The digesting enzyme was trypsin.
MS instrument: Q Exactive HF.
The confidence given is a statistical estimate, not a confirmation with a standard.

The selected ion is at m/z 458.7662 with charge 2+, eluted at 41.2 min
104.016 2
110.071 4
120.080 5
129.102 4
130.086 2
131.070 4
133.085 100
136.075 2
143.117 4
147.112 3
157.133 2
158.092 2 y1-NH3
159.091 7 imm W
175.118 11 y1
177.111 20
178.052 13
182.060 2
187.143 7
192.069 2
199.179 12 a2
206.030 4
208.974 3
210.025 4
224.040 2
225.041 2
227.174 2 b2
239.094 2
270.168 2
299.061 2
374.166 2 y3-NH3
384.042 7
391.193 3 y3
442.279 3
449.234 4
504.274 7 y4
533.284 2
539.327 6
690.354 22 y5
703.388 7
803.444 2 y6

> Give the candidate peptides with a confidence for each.
* IIWLSER: 98%

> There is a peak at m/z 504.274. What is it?
You are looking at y4 at m/z 504.274, which corresponds to the last 4 residues (LSER), charge 1+.

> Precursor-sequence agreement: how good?
The calculated m/z equals 458.7662; accordingly, the error equals 0.0 ppm.

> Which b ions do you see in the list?
b2.